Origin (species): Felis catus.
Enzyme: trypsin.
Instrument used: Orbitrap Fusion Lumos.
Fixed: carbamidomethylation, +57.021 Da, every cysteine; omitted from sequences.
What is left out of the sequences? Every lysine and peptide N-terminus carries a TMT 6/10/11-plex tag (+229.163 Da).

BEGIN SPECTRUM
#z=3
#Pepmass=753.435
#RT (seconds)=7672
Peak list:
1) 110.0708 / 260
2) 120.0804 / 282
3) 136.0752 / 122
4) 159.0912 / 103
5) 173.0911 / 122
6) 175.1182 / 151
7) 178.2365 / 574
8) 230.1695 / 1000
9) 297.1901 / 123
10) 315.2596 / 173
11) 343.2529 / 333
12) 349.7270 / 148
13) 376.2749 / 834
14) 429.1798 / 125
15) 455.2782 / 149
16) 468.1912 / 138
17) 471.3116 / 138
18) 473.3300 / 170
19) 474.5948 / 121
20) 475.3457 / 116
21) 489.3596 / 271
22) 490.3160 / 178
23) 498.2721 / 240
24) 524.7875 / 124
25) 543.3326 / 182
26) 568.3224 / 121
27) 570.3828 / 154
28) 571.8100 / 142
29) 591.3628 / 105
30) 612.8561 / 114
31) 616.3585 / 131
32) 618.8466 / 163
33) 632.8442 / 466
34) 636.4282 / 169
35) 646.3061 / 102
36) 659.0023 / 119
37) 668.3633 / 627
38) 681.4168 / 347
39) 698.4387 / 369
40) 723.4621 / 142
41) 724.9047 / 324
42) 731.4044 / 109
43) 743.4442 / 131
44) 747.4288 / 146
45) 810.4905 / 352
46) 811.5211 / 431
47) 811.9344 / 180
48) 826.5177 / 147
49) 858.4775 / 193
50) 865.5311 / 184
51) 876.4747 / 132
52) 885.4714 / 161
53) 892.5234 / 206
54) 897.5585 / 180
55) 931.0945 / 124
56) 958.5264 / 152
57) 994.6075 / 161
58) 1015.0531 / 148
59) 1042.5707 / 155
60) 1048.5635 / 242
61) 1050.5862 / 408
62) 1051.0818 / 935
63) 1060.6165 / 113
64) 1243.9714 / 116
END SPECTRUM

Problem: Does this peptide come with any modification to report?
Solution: No reportable modification.

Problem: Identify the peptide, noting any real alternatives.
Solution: IQARPNPEEALSSFLK, firm

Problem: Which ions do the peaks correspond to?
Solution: 120.0804 = Imm-F, 230.1695 = cleaved tag, 315.2596 = a1+, 343.2529 = b1+, 349.7270 = b4++, 376.2749 = y1+, 455.2782 = b6++, 471.3116 = b2+, 489.3596 = y2+, 568.3224 = b8++, 632.8442 = b9++, 636.4282 = y3+, 668.3633 = b10++, 681.4168 = b4-NH3+, 723.4621 = y4+, 724.9047 = b11++, 747.4288 = precursor-H2O+++, 810.4905 = y5+, 811.9344 = b13++, 876.4747 = b14-H2O++, 885.4714 = b14++, 892.5234 = b6-NH3+, 958.5264 = y15++, 994.6075 = y7+

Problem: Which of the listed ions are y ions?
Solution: y1, y2, y3, y4, y5, y7 and y15.

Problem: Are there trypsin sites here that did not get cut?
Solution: No, none.

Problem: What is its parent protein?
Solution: Dehydrogenase/reductase SDR family member 6 (BDH2, A0ABI8A0G2), residues 190 to 205.

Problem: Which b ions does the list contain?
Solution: b1, b2, b4, b6, b8, b9, b10, b11, b13 and b14.